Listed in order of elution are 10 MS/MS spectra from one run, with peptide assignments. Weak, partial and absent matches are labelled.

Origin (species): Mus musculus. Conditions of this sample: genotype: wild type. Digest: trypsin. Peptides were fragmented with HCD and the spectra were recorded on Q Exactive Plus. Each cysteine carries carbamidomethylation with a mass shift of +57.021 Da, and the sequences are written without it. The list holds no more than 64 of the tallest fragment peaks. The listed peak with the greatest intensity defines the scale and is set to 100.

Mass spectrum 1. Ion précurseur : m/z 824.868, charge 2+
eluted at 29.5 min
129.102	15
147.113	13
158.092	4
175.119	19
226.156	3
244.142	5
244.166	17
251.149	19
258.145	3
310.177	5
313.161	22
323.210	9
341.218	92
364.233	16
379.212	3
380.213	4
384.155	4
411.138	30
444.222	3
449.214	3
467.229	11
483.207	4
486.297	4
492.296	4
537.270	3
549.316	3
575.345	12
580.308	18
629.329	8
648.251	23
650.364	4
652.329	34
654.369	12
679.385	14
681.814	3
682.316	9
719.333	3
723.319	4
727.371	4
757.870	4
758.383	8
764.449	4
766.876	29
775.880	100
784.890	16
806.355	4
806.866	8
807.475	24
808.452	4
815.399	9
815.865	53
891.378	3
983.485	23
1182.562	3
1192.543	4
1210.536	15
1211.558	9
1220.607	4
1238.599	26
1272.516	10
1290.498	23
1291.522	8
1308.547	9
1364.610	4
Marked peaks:
147.113,y1
244.166,y2
341.218,y3
629.329,y7
758.383,y8
815.399,y9
983.485,y11
1238.599,y14
244.142,b2
411.138,b3
891.378,b9
1308.547,b14
129.102,y1-H2O
226.156,y2-H2O
323.210,y3-H2O
1220.607,y14-H2O
313.161,b3-H3PO4
467.229,b5-H3PO4
648.251,b6-H2O
1210.536,b14-H3PO4
1290.498,b14-H2O
1291.522,b14-NH3
775.880,precursor-H3PO4++
815.865,precursor-H2O++
Proposed peptide: SRS(+79.97)PGTPAGEGSGSPPK (confidence 98%)
Formula: C64H106N21O28P | Measured neutral mass: 1647.721 Da | Residues whose order the peaks leave open: S1-R2, P4-T6, P7-A8, G11-S14

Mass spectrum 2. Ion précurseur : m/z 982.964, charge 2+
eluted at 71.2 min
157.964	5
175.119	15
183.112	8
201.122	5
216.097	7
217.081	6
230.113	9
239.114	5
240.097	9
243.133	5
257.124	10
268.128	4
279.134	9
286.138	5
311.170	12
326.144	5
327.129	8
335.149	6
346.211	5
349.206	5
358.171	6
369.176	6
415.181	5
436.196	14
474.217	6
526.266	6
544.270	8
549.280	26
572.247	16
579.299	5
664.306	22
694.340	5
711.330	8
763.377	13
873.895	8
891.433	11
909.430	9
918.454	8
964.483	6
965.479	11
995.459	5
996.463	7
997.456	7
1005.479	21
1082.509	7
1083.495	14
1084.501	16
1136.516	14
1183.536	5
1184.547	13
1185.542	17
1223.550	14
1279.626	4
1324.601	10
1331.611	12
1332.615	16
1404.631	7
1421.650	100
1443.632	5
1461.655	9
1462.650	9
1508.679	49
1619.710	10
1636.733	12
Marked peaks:
175.119,y1
335.149,y2
436.196,y3
549.280,y4
664.306,y5
763.377,y6
891.433,y7
1005.479,y8
1136.516,y9
1223.550,y10
1324.601,y11
1421.650,y12
711.330,y12++
1508.679,y13
1636.733,y14
201.122,b2
544.270,b5
1404.631,y12-NH3
1619.710,y14-NH3
873.895,y15-H2O++
183.112,b2-H2O
311.170,b3-H2O
526.266,b5-H2O
216.097,internal QS
230.113,internal TQ
257.124,internal QQ
268.128,internal SPT-H2O
286.138,internal SPT
358.171,internal TQQ
Proposed peptide: VTQQSPTSMNQVN(+0.98)LTCR (confidence 99%)
Formula: C78H133N25O30S2 | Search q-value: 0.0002 | Measured neutral mass: 1963.913 Da | Residues whose order the peaks leave open: V1-T2

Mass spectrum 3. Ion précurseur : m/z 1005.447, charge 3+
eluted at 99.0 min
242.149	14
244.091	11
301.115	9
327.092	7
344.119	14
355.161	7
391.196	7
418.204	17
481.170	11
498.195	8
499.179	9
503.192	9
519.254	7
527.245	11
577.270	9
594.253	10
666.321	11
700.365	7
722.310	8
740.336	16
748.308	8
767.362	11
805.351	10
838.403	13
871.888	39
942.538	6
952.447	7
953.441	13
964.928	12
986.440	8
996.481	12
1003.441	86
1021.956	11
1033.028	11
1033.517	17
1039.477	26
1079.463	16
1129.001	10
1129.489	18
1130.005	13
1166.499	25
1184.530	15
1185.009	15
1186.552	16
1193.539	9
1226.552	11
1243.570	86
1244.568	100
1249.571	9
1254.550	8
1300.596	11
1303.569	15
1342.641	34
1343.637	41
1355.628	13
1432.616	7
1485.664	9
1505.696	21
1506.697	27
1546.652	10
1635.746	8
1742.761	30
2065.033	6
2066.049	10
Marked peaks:
418.204,y3
748.308,y6
805.351,y7
1003.441,y9
1166.499,y10
1303.569,y11
1432.616,y12
1546.652,y13
1742.761,y15
871.888,y15++
964.928,y16++
1021.956,y17++
1079.463,y18++
1129.001,y19++
1249.571,y21++
344.119,b4
1184.530,y20-NH3++
327.092,b4-NH3
498.195,b6-H2O
499.179,b6-NH3
838.403,b9-H2O
953.441,b10-H2O
1254.550,b12-NH3
577.270,internal PVNEH
740.336,internal PVNEHY
Proposed peptide: N(+0.98)GGNATLQVDNWPVNEHYPTGNTDNER selected as M+1 (confidence 55%); NGGN(+0.98)ATLQVDNWPVNEHYPTGNTDNER selected as M+1 (confidence 35%)
Measured neutral mass: 3013.319 Da (M+1 peak)

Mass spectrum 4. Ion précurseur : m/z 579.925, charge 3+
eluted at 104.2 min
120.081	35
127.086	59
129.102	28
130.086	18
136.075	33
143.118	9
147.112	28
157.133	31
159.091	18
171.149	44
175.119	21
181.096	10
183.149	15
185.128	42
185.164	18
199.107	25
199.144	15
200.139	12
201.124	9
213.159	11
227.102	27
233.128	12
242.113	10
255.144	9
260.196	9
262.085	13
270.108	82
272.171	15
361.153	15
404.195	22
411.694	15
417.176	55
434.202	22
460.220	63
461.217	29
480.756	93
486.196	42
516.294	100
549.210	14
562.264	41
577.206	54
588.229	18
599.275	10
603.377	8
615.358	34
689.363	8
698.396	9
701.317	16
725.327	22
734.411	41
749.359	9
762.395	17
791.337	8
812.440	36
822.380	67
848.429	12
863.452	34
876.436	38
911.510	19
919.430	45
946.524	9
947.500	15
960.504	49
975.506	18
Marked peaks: no ion series assigned
Proposed peptide: unassigned
Measured neutral mass: 1736.753 Da

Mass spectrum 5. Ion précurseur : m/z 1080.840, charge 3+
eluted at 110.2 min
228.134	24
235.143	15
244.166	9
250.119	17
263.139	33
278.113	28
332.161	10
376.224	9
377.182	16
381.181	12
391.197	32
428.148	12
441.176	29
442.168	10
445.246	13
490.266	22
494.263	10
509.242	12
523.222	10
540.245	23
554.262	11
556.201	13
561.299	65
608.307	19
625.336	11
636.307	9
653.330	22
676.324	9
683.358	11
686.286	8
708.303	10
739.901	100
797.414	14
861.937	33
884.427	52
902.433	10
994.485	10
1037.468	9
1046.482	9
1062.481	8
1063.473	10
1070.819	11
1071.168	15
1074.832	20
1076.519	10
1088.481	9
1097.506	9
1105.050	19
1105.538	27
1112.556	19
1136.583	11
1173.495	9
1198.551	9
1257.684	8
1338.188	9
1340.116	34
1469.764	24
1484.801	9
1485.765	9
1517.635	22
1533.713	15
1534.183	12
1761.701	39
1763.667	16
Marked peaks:
561.299,y5
676.324,y6
1112.556,y10
683.358,y12++
739.901,y13++
797.414,y14++
861.937,y15++
1076.519,y18++
1198.551,y20++
1517.635,b12
1761.701,b14
1340.116,b22++
1074.832,precursor-NH3+++
Proposed peptide: MENVDVRDEWQDEDLPRPLPEDTGVER selected as M+1 (confidence 90%)
Formula: C136H211N39O51S | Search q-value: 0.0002 | Measured neutral mass: 3239.498 Da (M+1 peak) | Residues whose order the peaks leave open: M1-R7, D8-E9, W10-D12, P16-R17, P18-E21, T23-R27

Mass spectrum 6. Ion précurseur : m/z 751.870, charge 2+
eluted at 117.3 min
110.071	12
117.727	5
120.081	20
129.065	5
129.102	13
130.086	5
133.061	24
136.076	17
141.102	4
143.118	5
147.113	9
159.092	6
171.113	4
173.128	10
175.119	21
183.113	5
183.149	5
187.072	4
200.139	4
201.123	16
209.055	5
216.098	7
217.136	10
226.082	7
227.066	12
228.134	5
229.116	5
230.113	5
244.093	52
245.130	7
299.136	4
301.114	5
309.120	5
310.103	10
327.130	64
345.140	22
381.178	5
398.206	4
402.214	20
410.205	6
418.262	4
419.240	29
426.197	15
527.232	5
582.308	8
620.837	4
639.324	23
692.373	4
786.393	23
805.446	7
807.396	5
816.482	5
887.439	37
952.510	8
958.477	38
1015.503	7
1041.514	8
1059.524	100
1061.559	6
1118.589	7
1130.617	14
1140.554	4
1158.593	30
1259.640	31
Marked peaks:
175.119,y1
419.240,y3
582.308,y4
639.324,y5
786.393,y6
887.439,y7
958.477,y8
1059.524,y9
1158.593,y10
1259.640,y11
244.093,b2
345.140,b3
402.214,y3-NH3
1041.514,y9-H2O
226.082,b2-H2O
227.066,b2-NH3
327.130,b3-H2O
426.197,b4-H2O
216.098,a2
173.128,internal TV-CO
183.113,internal TV-H2O
201.123,internal TV
230.113,internal QT
245.130,internal PF
120.081,imm. F
136.076,imm. Y
Proposed peptide: N(+0.98)QTVTATFGYPFR (confidence 80%); NQ(+0.98)TVTATFGYPFR (confidence 15%)
Measured neutral mass: 1501.725 Da

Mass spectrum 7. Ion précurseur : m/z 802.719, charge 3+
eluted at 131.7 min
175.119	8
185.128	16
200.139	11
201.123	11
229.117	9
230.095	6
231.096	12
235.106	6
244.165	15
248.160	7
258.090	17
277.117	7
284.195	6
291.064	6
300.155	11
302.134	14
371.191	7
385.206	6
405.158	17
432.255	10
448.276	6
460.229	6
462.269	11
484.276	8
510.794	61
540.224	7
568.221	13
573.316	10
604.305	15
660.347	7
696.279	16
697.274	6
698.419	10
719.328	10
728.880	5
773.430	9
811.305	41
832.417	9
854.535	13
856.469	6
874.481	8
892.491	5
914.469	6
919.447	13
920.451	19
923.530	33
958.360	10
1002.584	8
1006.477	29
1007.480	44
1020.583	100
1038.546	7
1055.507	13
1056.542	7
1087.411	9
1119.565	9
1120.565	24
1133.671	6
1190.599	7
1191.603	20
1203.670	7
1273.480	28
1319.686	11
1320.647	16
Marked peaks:
248.160,y2
448.276,y4
698.419,y6
923.530,y8
462.269,y8++
1020.583,y9
510.794,y9++
1133.671,y10
258.090,b2
405.158,b3
568.221,b4
696.279,b5
811.305,b6
1087.411,b8
1273.480,b10
230.095,a2
540.224,a4
201.123,internal LS
229.117,internal DI
277.117,internal FE
300.155,internal ADI
460.229,internal PPQH
573.316,internal PPQHL
660.347,internal PPQHLS
Proposed peptide: PCFYQDFEADIPPQHLSLTK (confidence 99%)
Formula: C110H160N26O33S | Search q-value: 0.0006 | Measured neutral mass: 2405.135 Da | Residues whose order the peaks leave open: P1-C2, F7-E8, A9-D10, P13-Q14, H15-L16, S17-L18, T19-K20

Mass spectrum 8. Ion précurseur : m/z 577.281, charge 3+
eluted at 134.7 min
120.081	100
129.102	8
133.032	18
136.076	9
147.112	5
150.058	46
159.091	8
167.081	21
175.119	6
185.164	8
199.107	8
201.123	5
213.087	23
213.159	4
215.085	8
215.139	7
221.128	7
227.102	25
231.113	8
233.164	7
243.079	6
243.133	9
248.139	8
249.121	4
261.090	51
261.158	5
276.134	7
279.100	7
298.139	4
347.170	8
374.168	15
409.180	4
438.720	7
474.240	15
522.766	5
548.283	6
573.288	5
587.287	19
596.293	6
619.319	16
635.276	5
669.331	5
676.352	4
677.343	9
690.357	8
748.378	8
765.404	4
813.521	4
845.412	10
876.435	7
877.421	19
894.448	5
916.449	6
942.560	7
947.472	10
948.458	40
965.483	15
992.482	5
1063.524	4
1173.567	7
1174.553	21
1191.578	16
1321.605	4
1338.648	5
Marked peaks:
150.058,y1
279.100,y2
276.134,b2
347.170,b3
765.404,b7
894.448,b8
965.483,b9
1191.578,b11
596.293,b11++
1338.648,b12
261.090,y2-H2O
676.352,b6-H2O
677.343,b6-NH3
748.378,b7-NH3
876.435,b8-H2O
877.421,b8-NH3
438.720,b8-H2O++
947.472,b9-H2O
948.458,b9-NH3
474.240,b9-H2O++
522.766,b10-H2O++
1173.567,b11-H2O
1174.553,b11-NH3
587.287,b11-H2O++
248.139,a2
199.107,internal PE-CO
215.139,internal IE-CO
227.102,internal PE
233.164,internal FI-CO
243.133,internal IE
261.158,internal FI
298.139,internal EAP
374.168,internal PEF
409.180,internal HAEA
548.283,internal PIHAE
619.319,internal PIHAEA
120.081,imm. F
Proposed peptide: QFAPIHAEAPEFIEM (confidence 99%)
Formula: C80H116N18O23S | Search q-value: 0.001 | Measured neutral mass: 1728.821 Da | Peptide ends: one end was not made by the enzyme | Residues whose order the peaks leave open: Q1-F2, P4-A7, P10-E11

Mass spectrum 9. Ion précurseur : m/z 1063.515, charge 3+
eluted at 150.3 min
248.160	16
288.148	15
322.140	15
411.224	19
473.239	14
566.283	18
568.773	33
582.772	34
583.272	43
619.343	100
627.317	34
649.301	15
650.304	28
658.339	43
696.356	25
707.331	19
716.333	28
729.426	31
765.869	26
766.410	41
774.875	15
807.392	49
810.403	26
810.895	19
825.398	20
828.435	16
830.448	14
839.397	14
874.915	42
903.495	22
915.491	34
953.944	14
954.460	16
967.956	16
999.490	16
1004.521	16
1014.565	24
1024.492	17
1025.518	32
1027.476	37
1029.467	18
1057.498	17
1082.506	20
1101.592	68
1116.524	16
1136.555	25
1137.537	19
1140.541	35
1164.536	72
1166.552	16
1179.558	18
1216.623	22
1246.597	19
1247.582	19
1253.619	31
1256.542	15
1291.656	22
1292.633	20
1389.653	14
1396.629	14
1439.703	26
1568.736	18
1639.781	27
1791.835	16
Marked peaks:
248.160,y2
411.224,y3
583.272,y5
696.356,y6
825.398,y7
1025.518,y9
1140.541,y10
1253.619,y11
627.317,y11++
1439.703,y12
1568.736,y13
1639.781,y14
288.148,b2
807.392,b7
1027.476,b9
1164.536,b10
582.772,b10++
774.875,b14++
874.915,b16++
967.956,b17++
1024.492,b18++
1246.597,b22++
716.333,b13-H2O++
765.869,b14-H2O++
1116.524,b20-H2O++
1057.498,precursor-NH3+++
Proposed peptide: MRPIGHDGYHPTSVAEWLDSIELGDYTK selected as M+1 (confidence 99%)
Formula: C142H211N37O45S | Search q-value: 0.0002 | Measured neutral mass: 3187.523 Da (M+1 peak) | Residues whose order the peaks leave open: M1-R2, P3-D7, G8-Y9, P11-V14, S20-I21, G24-D25, T27-K28

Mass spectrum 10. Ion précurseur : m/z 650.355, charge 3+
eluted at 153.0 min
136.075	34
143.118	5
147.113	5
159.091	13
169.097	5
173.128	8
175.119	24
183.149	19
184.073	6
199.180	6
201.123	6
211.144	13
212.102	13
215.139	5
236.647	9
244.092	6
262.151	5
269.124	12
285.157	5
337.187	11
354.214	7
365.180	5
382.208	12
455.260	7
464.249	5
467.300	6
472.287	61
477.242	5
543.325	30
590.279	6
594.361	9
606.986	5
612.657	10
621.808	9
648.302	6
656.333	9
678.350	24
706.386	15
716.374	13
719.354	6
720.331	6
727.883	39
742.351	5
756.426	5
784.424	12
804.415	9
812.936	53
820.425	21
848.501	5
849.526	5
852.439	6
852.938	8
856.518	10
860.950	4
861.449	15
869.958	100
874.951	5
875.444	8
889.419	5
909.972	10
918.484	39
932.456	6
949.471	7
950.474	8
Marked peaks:
175.119,y1
262.151,y2
472.287,y4
236.647,y4++
543.325,y5
706.386,y6
820.425,y7
621.808,y11++
678.350,y12++
727.883,y13++
784.424,y14++
812.936,y15++
869.958,y16++
918.484,y17++
612.657,y17+++
211.144,b2
382.208,b4
594.361,b6
455.260,y4-NH3
860.950,y16-H2O++
861.449,y16-NH3++
909.972,y17-NH3++
365.180,b4-NH3
183.149,a2
354.214,a4
169.097,internal AP
173.128,internal SL-CO
201.123,internal SL
212.102,internal PN
269.124,internal PNG
285.157,internal NGL
136.075,imm. Y
Proposed peptide: LPNGLVIASLENYAPLSR with a sodium ion in place of a proton (+21.982 Da) (unlocalised) (confidence 90%)
Measured neutral mass: 1948.043 Da